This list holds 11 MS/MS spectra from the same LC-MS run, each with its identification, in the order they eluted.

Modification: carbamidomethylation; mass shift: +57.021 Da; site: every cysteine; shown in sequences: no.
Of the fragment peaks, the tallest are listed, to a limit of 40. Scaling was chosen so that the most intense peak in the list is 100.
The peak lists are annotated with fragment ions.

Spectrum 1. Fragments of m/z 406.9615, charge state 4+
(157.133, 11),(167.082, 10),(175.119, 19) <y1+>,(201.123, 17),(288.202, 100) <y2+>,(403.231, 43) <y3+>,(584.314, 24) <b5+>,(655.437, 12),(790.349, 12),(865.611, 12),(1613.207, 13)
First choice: DRLAQHEAGLMDLR (highly likely)
Mods: none; Bond coverage: 4 of 13; Protein's organism: Homo sapiens; Order not fixed by the main ion series: D1-Q5, H6-M11

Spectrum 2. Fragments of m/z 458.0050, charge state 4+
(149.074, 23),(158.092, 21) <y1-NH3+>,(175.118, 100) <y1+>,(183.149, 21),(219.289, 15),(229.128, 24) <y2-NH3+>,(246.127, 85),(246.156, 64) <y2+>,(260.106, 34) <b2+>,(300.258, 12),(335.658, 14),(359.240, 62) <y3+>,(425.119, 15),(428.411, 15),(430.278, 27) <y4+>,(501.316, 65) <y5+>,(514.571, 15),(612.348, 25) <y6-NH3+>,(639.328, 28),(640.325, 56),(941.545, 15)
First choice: MQLAKKEEELQAALAR (highly likely)
Mods: none; Bond coverage: 6 of 15; Order not fixed by the main ion series: M1-Q2, L3-Q11

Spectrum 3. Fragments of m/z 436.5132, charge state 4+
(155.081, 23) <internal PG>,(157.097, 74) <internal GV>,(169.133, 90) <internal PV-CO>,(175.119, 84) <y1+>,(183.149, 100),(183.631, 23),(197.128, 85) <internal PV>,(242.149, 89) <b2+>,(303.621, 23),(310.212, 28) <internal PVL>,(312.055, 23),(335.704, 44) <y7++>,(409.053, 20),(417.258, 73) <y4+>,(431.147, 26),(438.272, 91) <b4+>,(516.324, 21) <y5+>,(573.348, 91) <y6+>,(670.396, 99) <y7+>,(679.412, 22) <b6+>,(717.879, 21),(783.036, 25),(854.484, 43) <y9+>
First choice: LQPVLQPLPSPGVGGKR (almost certain)
Mods: none; Bond coverage: 9 of 16; Protein's organism: Homo sapiens; Order not fixed by the main ion series: L1-Q2, P3-V4, L5-Q6, P7-L8, P9-S10, G14-K16

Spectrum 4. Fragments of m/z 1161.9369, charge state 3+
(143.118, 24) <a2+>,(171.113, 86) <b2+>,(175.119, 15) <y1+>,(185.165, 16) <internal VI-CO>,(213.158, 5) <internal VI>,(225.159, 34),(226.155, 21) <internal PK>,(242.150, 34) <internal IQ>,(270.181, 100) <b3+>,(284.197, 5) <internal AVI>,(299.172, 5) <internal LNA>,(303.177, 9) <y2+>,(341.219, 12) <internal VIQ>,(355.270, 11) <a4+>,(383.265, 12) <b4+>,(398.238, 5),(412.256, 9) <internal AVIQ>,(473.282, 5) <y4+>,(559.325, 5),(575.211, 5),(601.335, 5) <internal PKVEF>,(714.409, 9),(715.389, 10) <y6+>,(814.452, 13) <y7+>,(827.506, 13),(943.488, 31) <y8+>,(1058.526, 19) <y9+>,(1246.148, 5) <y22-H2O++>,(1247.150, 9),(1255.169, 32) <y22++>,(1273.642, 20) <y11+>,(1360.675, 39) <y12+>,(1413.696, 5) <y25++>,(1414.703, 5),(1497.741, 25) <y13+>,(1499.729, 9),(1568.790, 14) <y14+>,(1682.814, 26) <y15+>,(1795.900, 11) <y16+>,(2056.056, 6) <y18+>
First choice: VAVIQFSDDPKVEFLLNAHSSKDEVQNAVQR (almost certain)
Mods: none; Bond coverage: 19 of 30; Protein's organism: Homo sapiens; Order not fixed by the main ion series: V1-A2, Q5-F6, S7-D9, P10-E13, F14-L15, S21-K22, Q26-N27, A28-V29

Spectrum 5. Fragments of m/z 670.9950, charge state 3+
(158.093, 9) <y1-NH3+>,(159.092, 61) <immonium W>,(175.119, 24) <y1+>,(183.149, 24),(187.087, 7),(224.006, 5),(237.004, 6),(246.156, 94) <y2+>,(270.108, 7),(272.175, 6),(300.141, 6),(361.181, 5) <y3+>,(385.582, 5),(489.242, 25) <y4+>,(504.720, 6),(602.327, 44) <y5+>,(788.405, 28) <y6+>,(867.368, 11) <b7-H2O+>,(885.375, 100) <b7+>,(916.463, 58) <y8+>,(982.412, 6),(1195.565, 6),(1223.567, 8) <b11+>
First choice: YYRESADPLGAWLQDAR (almost certain)
Mods: none; Bond coverage: 8 of 16; Protein's organism: Homo sapiens; Order not fixed by the main ion series: Y1-D7, P8-L9, G10-A11

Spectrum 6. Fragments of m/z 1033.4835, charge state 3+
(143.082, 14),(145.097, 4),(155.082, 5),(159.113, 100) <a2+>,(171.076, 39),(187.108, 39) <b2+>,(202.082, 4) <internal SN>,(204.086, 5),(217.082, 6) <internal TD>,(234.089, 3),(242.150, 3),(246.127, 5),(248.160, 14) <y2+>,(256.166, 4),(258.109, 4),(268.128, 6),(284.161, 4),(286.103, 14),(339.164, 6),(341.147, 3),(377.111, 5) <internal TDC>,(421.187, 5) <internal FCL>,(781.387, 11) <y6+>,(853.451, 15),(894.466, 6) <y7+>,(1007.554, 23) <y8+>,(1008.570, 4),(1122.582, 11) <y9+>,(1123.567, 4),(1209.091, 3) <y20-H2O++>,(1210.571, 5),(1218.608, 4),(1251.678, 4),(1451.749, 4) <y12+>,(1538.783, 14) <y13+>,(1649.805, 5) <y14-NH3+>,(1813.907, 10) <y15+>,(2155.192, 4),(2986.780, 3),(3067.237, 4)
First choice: SVTDCTSNFCLFQSNSKDLLFRDDTK (highly likely)
Mods: only the fixed ones; Bond coverage: 9 of 25; Protein's organism: Bos taurus; Order not fixed by the main ion series: S1-V2, T3-L11, F12-Q13, N15-K17, F21-D24, T25-K26

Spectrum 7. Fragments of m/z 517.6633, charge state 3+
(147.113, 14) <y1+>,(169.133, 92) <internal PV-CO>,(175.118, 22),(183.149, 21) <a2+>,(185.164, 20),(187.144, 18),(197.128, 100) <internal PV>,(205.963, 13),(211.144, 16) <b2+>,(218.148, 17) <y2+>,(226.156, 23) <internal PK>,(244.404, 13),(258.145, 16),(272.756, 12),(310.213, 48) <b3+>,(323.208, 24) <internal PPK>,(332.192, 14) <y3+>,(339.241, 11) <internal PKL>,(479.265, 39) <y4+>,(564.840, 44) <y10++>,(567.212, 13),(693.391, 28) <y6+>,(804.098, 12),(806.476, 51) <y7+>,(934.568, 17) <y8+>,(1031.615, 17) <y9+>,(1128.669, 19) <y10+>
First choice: LPVLPPKLTLFNAK (almost certain)
Mods: none; Bond coverage: 11 of 13; Protein's organism: Homo sapiens; Order not fixed by the main ion series: L1-P2, T9-L10

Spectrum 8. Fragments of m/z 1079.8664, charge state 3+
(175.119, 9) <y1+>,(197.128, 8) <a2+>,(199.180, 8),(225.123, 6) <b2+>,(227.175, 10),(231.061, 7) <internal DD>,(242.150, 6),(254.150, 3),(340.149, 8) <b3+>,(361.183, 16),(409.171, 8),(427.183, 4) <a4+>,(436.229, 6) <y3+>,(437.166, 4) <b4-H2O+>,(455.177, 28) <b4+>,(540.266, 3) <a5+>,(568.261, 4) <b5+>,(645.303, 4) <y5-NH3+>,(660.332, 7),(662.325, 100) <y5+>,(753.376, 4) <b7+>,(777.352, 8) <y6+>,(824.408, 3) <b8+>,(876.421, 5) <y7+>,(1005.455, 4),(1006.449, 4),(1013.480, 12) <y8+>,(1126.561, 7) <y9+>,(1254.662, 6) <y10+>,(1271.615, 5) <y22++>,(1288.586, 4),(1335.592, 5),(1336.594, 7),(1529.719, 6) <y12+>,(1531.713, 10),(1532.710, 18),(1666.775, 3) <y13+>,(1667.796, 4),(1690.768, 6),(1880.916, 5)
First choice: [-17.0265]-QLDDLKGAFASLSELHCDKLHVDPENFR (almost certain)
Mods: cyclisation to pyroglutamate on the N-terminus; Bond coverage: 17 of 27; Protein's organism: Bos taurus; Order not fixed by the main ion series: Q1-L2, F9-L15, C17-D18, P24-E25, N26-F27

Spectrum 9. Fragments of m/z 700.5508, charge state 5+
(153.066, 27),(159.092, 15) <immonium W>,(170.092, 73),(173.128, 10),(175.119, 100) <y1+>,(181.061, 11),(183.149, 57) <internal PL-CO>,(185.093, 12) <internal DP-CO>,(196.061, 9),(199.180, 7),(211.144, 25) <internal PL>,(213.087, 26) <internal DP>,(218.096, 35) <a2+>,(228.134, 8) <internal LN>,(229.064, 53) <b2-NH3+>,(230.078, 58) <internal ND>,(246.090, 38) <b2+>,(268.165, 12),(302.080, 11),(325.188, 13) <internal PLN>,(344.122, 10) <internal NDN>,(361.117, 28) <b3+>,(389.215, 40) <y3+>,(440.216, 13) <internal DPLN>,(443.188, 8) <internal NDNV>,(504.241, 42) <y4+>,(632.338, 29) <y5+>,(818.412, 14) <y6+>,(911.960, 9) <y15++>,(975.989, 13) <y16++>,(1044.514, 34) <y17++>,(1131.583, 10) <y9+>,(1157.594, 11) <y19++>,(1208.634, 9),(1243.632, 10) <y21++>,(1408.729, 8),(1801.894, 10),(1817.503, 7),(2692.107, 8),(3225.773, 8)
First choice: NMDPLNDNVATLLHQSSDRFVAELWKDVDR (highly likely)
Mods: none; Bond coverage: 13 of 29; Protein's organism: Homo sapiens; Order not fixed by the main ion series: N1-M2, P4-V9, A10-T11, S16-V21, A22-L24, V28-D29

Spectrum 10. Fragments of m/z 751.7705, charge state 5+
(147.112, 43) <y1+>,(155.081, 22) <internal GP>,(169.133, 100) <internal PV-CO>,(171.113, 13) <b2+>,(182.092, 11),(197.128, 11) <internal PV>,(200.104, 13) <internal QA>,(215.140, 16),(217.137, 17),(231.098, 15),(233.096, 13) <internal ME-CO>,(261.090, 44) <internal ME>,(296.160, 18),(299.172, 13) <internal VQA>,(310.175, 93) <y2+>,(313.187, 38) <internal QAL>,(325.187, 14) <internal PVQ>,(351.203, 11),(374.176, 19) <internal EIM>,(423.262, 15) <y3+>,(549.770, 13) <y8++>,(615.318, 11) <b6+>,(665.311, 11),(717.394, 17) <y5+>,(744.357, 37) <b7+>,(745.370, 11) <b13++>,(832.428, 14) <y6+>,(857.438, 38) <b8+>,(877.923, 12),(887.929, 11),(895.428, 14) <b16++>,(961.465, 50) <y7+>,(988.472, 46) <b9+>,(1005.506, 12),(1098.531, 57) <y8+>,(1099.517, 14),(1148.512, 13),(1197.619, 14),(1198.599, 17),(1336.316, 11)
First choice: LGSNDKEIMKELMENGPVQALMEVHEDFFLYK (highly likely)
Mods: none; Bond coverage: 14 of 31; Protein's organism: Homo sapiens; Order not fixed by the main ion series: L1-G2, S3-K6, K10-M13, E14-G16, P17-V24

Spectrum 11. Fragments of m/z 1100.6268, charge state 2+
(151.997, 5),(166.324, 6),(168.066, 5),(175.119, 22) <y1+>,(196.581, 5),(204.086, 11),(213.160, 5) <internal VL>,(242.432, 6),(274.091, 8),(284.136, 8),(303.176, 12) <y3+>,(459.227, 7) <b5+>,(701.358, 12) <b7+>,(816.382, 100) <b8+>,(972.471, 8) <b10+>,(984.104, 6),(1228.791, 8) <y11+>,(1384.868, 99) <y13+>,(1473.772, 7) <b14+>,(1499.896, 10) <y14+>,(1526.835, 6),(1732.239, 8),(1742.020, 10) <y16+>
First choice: SAGSRIEDGVLQFLVLLVAGR (highly likely)
Mods: none; Bond coverage: 7 of 20; Protein's organism: Homo sapiens; Order not fixed by the main ion series: S1-R5, I6-E7, G9-V10, L11-L14, V15-V18, A19-G20

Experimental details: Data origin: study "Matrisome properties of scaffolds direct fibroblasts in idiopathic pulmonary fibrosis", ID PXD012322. The sample derives from Homo sapiens. Recorded for this sample: clinical group: healthy. The digestion used trypsin. Peptides were fragmented with HCD and the spectra were recorded on Q Exactive.